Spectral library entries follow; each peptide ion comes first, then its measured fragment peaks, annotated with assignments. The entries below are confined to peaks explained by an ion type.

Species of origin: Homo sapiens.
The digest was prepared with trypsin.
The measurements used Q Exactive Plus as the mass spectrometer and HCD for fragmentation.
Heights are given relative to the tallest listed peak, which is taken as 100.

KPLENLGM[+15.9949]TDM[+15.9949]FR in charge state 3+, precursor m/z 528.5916
[120.081:15] <immonium F> / [158.093:9] <y1-NH3> /
[175.119:47] <y1> / [183.150:34] <internal-PL-CO> /
[205.065:9] <internal-GM[+15.9949]> / [211.145:27] <internal-PL> /
[226.083:20] <internal-EN-H2O> / [226.155:13] <b2> /
[244.093:26] <internal-EN> / [321.229:19] <b3-H2O> /
[322.187:29] <y2> / [334.148:14] <y5-H2O(2+)> /
[339.240:14] <b3> / [340.187:20] <internal-PLE> /
[357.178:10] <internal-LEN> / [405.225:53] <y3-CH4SO> /
[450.277:11] <b4-H2O> / [454.231:23] <internal-PLEN> /
[468.285:16] <b4> / [469.224:40] <y3> /
[520.252:56] <y4-CH4SO> / [564.317:12] <b5-H2O> /
[565.300:49] <b5-NH3> / [567.315:10] <internal-PLENL> /
[582.326:100] <b5> / [584.250:46] <y4> /
[621.300:79] <y5-CH4SO> / [667.291:9] <y5-H2O> /
[685.299:68] <y5> / [695.412:15] <b6> /
[735.406:10] <b7-NH3> / [752.432:66] <b7> /
[768.335:28] <y6-CH4SO> / [825.358:31] <y7-CH4SO> /
[832.330:9] <y6> / [889.356:11] <y7>
Confidence in the match: 0.99

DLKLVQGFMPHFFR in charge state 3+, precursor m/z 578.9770
[120.081:70] <immonium F> / [158.093:9] <y1-NH3> /
[175.119:32] <y1> / [185.165:20] <internal-LV-CO> /
[186.088:8] <internal-QG> / [201.124:50] <a2> /
[207.126:6] <internal-PH-CO> / [211.107:6] <b2-H2O> /
[213.160:8] <internal-LV> / [228.135:13] <internal-VQ> /
[229.118:8] <b2> / [235.120:30] <internal-PH> /
[242.187:7] <internal-LK> / [285.157:5] <internal-VQG> /
[303.661:24] <y4(2+)> / [305.162:6] <y2-NH3> /
[322.187:14] <y2> / [333.156:12] <internal-QGF> /
[339.205:6] <b3-H2O> / [341.218:6] <internal-LVQ> /
[352.190:32] <y5(2+)> / [452.289:9] <b4-H2O> /
[469.257:31] <y3> / [569.371:5] <b5> /
[575.272:15] <y9-NH3(2+)> / [606.315:22] <y4> /
[686.342:9] <y5-NH3> / [703.369:100] <y5> /
[754.449:6] <b7> / [834.408:19] <y6> /
[981.481:8] <y7> / [1038.499:31] <y8> /
[1149.530:5] <y9-NH3> / [1166.560:12] <y9>
Confidence in the match: 0.99

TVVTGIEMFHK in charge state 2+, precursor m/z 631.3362
[120.081:14] <immonium F> / [129.103:43] <y1-H2O> /
[130.087:4] <y1-NH3> / [143.118:3] <internal-GI-CO> /
[147.113:7] <y1> / [171.114:3] <internal-GI> /
[173.129:100] <a2> / [183.113:3] <b2-H2O> /
[201.124:62] <b2> / [240.134:4] <internal-VTG-H2O> /
[258.145:2] <internal-VTG> / [266.162:10] <y2-H2O> /
[284.172:19] <y2> / [285.135:5] <internal-FH> /
[300.192:5] <b3> / [431.244:8] <y3> /
[481.743:4] <y8(2+)> / [531.280:2] <y9(2+)> /
[562.282:7] <y4> / [691.323:9] <y5> /
[804.413:3] <y6> / [843.412:2] <y7-H2O> /
[861.431:16] <y7> / [944.474:3] <y8-H2O> /
[962.478:23] <y8> / [1043.536:3] <y9-H2O> /
[1061.546:17] <y9>
Confidence in the match: 0.99

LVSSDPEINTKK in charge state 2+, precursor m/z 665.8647
[129.103:34] <y1-H2O> / [130.087:6] <y1-NH3> /
[147.113:10] <y1> / [157.061:4] <internal-SS-H2O> /
[175.072:3] <internal-SS> / [185.165:100] <a2> /
[187.108:6] <internal-VS> / [199.108:5] <internal-PE-CO> /
[213.160:40] <b2> / [227.103:7] <internal-PE> /
[230.150:4] <internal-TK> / [272.088:8] <internal-SSD-H2O> /
[275.209:3] <y2> / [290.099:5] <internal-SSD> /
[300.191:6] <b3> / [340.189:4] <internal-PEI> /
[376.255:4] <y3> / [415.243:15] <y7(2+)> /
[454.229:3] <internal-PEIN> / [472.756:3] <y8(2+)> /
[473.272:2] <y4-NH3> / [484.240:2] <b5-H2O> /
[490.299:12] <y4> / [502.251:3] <b5> /
[555.279:3] <internal-PEINT> / [559.788:6] <y10(2+)> /
[603.386:7] <y5> / [609.328:2] <y11(2+)> /
[683.373:6] <internal-PEINTK> / [732.430:3] <y6> /
[811.471:4] <y7-H2O> / [812.461:4] <y7-NH3> /
[829.479:61] <y7> / [944.511:8] <y8> /
[1031.537:9] <y9> / [1100.565:4] <y10-H2O> /
[1101.546:3] <y10-NH3> / [1118.571:44] <y10> /
[1217.642:3] <y11>
Confidence in the match: 0.99